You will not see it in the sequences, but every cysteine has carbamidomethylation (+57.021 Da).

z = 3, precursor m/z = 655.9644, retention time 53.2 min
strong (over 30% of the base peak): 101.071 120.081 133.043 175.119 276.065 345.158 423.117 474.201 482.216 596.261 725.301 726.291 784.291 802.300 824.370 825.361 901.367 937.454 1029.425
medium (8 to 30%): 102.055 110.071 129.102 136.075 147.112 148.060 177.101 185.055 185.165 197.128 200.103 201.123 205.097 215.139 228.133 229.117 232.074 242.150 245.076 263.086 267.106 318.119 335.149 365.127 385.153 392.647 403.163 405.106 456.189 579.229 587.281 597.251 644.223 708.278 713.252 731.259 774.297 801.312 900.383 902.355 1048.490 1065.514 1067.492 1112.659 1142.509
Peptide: HQ(deam)DFN(deam)SAVQLVENFCR - 98%
Chemical formula: C84H124N24O29S
Monoisotopic mass: 1964.8687 Da
Error: +1.4 ppm
Share of listed intensity explained: 59%
Bond coverage: 12 of 15
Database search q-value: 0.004
Protein match: Prothrombin (F2, P00734)
Residues: 248-263
Organism: Homo sapiens
Order not shown by the fragments: H1-Q2, D3-N5
Ion assignments:
101.071	Imm-Q
102.055	Imm-E
110.071	Imm-H
120.081	Imm-F
133.043	Imm-C(cam)
175.119	y1
201.123	int VE-CO
228.133	int VQ
229.117	int VE
242.150	int QL
245.076	int Q(deam)D
267.106	b2
318.119	y2-NH3
335.149	y2
392.647	b7-H2O++
482.216	y3
579.229	y4-NH3
596.261	y4
644.223	b5
708.278	y5-NH3
713.252	b6-H2O
725.301	y5
731.259	b6
784.291	b7-H2O
802.300	b7
824.370	y6
901.367	b8
937.454	y7
1029.425	b9
1048.490	y8-NH3
1065.514	y8
1142.509	b10

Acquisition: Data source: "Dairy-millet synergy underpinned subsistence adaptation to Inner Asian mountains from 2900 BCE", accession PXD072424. Species: Homo sapiens. Recorded for this sample: material: dental calculus; extract: EDTA demineralization, FASP tryptic digest. Digestion protease: trypsin. The data come from Q Exactive HF.